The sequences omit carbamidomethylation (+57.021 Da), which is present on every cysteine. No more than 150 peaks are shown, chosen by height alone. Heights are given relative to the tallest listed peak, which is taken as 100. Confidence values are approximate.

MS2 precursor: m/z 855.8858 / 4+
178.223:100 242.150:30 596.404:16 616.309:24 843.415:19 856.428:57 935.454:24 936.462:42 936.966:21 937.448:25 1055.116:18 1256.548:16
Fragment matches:
242.15	b2
616.31	y5
843.42	y13^2+
935.45	y8
936.46	y14^2+
936.97	y14^2+ M+1
Shortlist:
1. IQQFDDGGSDEEDIWEEK[GG]HIAFTPESQR: possible, 60%
2. other: possible, 40%
Neutral mass: 3419.514 Da

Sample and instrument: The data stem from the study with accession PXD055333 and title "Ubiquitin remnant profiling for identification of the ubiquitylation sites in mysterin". Source organism: Homo sapiens. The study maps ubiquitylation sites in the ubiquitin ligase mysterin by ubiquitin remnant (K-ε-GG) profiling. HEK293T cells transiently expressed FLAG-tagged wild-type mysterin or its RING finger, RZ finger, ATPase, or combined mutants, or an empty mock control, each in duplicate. Sample details: strain: HEK293T; material: cells; genotype: mysterin RZ finger mutant (H4509A) overexpression; extract: K-ε-GG ubiquitin remnant peptide enrichment. Proteolysis: trypsin. Data were collected with HCD fragmentation on Orbitrap Fusion Lumos.